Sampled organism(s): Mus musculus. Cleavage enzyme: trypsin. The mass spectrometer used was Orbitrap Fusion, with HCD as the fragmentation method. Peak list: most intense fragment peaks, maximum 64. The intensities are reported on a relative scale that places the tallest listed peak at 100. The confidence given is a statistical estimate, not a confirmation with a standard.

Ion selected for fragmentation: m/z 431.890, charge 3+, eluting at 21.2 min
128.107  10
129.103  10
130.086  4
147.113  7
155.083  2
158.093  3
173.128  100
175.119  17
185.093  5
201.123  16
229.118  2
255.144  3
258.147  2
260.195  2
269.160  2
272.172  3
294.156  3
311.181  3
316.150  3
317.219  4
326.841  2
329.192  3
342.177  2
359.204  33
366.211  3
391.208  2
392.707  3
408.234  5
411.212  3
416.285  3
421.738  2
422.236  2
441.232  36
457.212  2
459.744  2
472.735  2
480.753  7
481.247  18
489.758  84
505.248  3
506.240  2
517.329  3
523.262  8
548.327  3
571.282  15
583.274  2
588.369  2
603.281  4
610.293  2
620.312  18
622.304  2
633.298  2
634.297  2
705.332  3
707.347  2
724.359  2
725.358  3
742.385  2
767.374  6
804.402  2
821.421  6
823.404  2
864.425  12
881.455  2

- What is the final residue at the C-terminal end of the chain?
  Arginine, R.

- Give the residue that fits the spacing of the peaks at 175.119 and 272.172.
  Gap 97.053: proline (P), residue mass 97.053.

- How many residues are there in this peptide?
  It contains 12 residues.

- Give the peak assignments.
  175.119 y1 +R, 272.172 y2 +P, 359.204 y3 +S, 571.282 y5 +PD, 392.707 y7(2+) +GR, 881.455 y8 +P, 441.232 y8(2+), 489.758 y9(2+) +P, 326.841 y9(3+), 201.123 b2 +SL, 316.150 b3 +D, 158.093 y1-NH3, 255.144 y2-NH3, 342.177 y3-NH3, 767.374 y7-NH3, 864.425 y8-NH3, 480.753 y9-H2O(2+), 481.247 y9-NH3(2+), 173.128 a2, 155.083 int(PG), 185.093 int(SP), 229.118 int(LD), 311.181 int(PGR), 408.234 int(PPGR), 523.262 int(PGRPD), 610.293 int(PGRPDS), 620.312 int(PPGRPD)

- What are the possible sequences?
  SLDPPGRPDSPR (confident, 99%)